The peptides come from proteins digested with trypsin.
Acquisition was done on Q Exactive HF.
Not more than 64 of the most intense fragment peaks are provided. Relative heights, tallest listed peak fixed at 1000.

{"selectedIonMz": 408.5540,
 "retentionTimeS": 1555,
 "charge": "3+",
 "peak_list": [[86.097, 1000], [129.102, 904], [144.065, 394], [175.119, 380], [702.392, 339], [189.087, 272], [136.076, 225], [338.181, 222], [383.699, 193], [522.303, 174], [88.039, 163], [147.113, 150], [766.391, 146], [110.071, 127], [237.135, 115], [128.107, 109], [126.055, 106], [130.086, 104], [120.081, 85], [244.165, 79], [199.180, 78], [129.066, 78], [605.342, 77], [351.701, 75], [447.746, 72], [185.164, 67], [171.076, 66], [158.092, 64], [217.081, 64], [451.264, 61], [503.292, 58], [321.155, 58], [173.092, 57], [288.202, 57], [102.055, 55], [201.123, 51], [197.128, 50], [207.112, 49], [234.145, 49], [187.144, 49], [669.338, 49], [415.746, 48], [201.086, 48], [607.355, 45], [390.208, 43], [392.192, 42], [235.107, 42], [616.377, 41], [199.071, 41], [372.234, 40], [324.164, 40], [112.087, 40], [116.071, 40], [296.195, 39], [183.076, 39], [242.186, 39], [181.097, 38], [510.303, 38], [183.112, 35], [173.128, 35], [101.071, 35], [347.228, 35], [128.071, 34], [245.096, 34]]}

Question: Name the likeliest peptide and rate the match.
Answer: DTLKPM[+15.9949]AIYR, probability 0.99

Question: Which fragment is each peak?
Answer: 86.097 [imm(L/I)], 175.119 [y1+], 702.392 [y6-CH4SO+], 189.087 [a2+], 136.076 [imm(Y)], 338.181 [y2+], 383.699 [y6++], 522.303 [y4+], 88.039 [a1+], 766.391 [y6+], 605.342 [y5-CH4SO+], 351.701 [y6-CH4SO++], 447.746 [y7++], 158.092 [y1-NH3+], 217.081 [b2+], 451.264 [y3+], 321.155 [y2-NH3+], 669.338 [y5+], 415.746 [y7-CH4SO++], 199.071 [b2-H2O+], 112.087 [imm(R-NH3)], 242.186 [int(LK)], 245.096 [int(PM[+15.9949])]

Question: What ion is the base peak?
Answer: The peak at m/z 86.097 is the ion imm(L/I), which here means the immonium ion of leucine or isoleucine.